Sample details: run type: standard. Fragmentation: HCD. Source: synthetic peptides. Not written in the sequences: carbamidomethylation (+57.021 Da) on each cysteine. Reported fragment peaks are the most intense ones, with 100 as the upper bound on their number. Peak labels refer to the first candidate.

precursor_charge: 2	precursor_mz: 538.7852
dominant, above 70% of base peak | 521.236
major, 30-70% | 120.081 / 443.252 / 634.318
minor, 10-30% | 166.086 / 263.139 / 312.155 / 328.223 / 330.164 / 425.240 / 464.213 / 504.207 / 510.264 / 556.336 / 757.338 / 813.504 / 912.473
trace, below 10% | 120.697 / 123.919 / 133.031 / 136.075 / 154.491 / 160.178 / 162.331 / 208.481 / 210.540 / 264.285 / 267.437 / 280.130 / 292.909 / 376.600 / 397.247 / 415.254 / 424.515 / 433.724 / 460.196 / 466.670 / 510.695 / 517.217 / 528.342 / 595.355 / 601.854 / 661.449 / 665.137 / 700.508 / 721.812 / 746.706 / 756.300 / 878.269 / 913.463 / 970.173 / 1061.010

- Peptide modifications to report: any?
  No, none.

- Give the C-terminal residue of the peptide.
  Residue: phenylalanine (F).

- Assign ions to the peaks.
  m/z 521.24: y5
m/z 443.25: b4
m/z 634.32: y6
m/z 120.08: F immonium
m/z 556.34: b5
m/z 425.24: b4-H2O
m/z 166.09: y1
m/z 330.16: b3
m/z 464.21: y4
m/z 312.16: b3-H2O
m/z 504.21: y5-NH3
m/z 280.13: y2
m/z 528.34: a5
m/z 415.25: a4

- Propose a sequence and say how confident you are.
  ESLLLGPSNF
Certainty: 99%
Competing matches: -

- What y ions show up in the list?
  y1, y2, y4, y5 and y6.

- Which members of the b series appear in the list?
  b3, b4 and b5.